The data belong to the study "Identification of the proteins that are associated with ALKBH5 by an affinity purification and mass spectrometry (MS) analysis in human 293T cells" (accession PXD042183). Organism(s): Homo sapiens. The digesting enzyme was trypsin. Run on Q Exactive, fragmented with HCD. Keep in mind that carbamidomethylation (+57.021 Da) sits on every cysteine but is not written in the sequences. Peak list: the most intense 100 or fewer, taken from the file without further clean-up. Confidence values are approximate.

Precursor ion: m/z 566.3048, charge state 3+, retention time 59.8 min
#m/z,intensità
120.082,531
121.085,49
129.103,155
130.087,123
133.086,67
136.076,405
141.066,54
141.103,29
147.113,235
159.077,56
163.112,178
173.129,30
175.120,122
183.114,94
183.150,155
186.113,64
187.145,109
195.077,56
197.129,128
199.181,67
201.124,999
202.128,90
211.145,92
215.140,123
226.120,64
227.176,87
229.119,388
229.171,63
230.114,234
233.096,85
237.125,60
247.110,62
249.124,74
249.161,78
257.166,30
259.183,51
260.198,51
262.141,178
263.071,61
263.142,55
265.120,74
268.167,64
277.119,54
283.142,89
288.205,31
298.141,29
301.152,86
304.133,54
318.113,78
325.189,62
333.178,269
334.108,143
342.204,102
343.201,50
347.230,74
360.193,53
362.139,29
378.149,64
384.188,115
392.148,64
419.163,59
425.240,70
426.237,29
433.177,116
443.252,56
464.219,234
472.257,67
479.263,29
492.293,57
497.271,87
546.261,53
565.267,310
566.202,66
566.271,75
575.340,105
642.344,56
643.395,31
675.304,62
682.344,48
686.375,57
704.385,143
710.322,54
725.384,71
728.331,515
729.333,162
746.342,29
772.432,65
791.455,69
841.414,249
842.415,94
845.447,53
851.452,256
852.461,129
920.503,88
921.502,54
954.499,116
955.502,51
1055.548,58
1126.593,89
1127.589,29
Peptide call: DLITQATLLYTMADK
Confidence: high
Not ruled out: nothing close
Molecular formula: C75H125N17O25S
Calculated monoisotopic mass: 1695.8753 Da
Bonds covered: 12 of 14
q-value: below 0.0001
Protein match: RNA polymerase-associated protein CTR9 homolog (CTR9, Q6PD62)
Position in protein: 108-122
Precursor neutral mass: 1695.893 Da
Residues the ladder does not order: D1-L2, Y10-T11
Labelled peaks: y1 (147.11); y2 (262.14); y3 (333.18); y4 (464.22); y6 (728.33); y7 (841.41); y8 (954.50); y9 (1055.55); y10 (1126.59); b2 (229.12); b3 (342.20); b4 (443.25); b6 (642.34); y1-H2O (129.10); y1-NH3 (130.09); y6-H2O (710.32); b4-H2O (425.24); b7-H2O (725.38); a2 (201.12); int(IT-CO) (187.15); int(IT-H2O) (197.13); int(LI-CO) (199.18); int(IT) (215.14); int(LI) (227.18); int(TQ) (230.11); int(TM) (233.10); int(YT-CO) (237.13); int(YT-H2O) (247.11); int(YT) (265.12); int(TQA-H2O) (283.14); int(TQA) (301.15); int(TMA) (304.13); int(MAD) (318.11); int(ITQ-H2O) (325.19); int(ITQ) (343.20); int(TMAD) (419.16); imm Y (136.08); a2+i (202.13); y2+i (263.14); y6+i (729.33); y7+i (842.42); y8+i (955.50); y10+i (1127.59)